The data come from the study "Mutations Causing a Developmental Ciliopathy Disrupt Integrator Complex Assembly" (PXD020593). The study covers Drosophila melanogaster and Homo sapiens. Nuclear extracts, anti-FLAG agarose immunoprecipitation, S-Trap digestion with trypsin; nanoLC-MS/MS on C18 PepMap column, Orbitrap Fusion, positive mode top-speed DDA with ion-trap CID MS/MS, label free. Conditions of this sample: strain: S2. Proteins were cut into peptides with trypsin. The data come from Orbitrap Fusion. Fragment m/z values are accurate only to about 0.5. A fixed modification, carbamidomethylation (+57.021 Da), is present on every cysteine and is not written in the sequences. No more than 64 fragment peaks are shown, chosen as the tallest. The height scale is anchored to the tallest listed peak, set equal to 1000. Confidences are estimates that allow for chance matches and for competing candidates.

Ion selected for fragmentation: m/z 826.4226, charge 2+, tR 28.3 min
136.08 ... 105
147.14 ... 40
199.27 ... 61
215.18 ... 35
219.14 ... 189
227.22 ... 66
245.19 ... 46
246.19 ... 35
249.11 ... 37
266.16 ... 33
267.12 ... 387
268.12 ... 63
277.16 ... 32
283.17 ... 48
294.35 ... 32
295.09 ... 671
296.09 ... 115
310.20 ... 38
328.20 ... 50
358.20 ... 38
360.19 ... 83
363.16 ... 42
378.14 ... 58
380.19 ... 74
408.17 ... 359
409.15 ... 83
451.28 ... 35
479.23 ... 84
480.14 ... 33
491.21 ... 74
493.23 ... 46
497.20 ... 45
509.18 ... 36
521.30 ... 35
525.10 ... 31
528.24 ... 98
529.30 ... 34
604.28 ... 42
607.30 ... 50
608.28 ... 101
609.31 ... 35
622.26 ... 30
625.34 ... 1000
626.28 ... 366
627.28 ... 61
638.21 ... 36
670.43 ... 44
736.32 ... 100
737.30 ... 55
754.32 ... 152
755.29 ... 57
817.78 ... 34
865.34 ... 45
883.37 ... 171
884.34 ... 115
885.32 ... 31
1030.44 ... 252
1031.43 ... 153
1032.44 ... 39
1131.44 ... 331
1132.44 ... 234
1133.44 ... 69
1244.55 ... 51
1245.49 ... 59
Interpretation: YMLLTFEEPPANVK
Confidence in the match: 99%
Monoisotopic mass: 1650.8327 Da | Mass error: -1.3 ppm | Explained intensity: 74% | Bond coverage: 10 of 13 | From protein: Integrator complex subunit 6 (IntS6, Q9W485) | Taxon: Drosophila melanogaster | Order not shown by the fragments: Y1-M2, P10-A11, N12-V13
Peak assignments: y1 147.14, a2 267.12, b2-H2O 277.16, b2 295.09, y3 360.19, a3 380.19, b3 408.17, b3 isotope 409.15, a4 493.23, b4 521.30, y5 528.24, y5 isotope 529.30, b5-H2O 604.28, y6-H2O 607.30, y6-NH3 608.28, y6-NH3 isotope 609.31, b5 622.26, y6 625.34, y6 isotope 626.28, y7-H2O 736.32, y7 754.32, y7 isotope 755.29, y8-H2O 865.34, y8 883.37, y8 isotope 884.34, y9 1030.44, y9 isotope 1031.43, y10 1131.44, y10 isotope 1132.44, y11 1244.55